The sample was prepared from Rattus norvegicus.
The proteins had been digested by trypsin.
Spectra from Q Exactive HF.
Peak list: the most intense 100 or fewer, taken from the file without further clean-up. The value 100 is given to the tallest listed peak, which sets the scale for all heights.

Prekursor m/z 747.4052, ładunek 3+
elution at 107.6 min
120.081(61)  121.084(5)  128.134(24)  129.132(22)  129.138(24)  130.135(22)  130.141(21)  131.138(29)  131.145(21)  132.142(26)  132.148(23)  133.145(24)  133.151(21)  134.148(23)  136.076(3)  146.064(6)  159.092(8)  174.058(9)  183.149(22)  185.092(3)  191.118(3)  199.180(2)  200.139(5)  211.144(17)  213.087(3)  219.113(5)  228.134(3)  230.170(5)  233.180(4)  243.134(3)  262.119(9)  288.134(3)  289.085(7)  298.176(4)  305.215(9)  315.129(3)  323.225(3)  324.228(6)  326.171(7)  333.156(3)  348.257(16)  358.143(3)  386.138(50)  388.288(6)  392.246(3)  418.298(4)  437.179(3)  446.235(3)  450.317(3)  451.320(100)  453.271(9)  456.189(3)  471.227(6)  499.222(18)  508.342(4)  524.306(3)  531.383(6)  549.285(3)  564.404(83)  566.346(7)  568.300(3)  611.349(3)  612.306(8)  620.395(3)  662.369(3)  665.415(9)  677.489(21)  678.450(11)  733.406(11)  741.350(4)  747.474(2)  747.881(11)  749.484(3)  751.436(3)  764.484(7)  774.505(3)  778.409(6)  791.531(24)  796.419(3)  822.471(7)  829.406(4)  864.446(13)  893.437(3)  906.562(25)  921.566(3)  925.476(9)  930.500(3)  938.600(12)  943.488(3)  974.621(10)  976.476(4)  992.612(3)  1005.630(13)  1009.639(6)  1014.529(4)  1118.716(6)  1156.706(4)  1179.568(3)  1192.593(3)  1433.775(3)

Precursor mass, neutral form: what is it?
Result 2239.194 Da; calc: (m/z − 1.00728) × 3.

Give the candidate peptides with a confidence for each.
[Acetyl]-MDPLLEANGTFAFNLLK[TMTpro]
Match probability: 99%

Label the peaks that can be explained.
120.081,immonium F
121.084,immonium F M+1
128.134,reporter ion
129.132,reporter ion
129.138,reporter ion
130.135,reporter ion
130.141,reporter ion
131.138,reporter ion
131.145,reporter ion
132.142,reporter ion
132.148,reporter ion
133.145,reporter ion
133.151,reporter ion
134.148,reporter ion
146.064,a_1
174.058,b_1
183.149,PL-CO internal
185.092,DP-CO internal
191.118,FA-CO internal
200.139,NL-CO internal
211.144,PL internal
213.087,DP internal
219.113,FA internal
228.134,NL internal
243.134,LE internal
262.119,FN internal
289.085,b_2
305.215,intact tag
315.129,EAN internal
324.228,PLL internal
326.171,DPL internal
333.156,AFN internal
358.143,a_3
386.138,b_3
451.320,y_1
453.271,PLLE internal
471.227,a_4
499.222,b_4
524.306,PLLEA internal
564.404,y_2
612.306,b_5
677.489,y_3
741.350,b_6
774.505,y_4-NH3
791.531,y_4
921.566,y_5-NH3
938.600,y_5
992.612,y_6-NH3
1009.639,y_6
1156.706,y_7

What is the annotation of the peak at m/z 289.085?
The annotation at m/z 289.085 is b_2, which stands for the first 2 residues (MD), charge 1+.

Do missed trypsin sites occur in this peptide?
It has none.

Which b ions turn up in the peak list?
b1, b2, b3, b4, b5 and b6.

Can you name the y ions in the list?
y1, y2, y3, y4, y5, y6 and y7.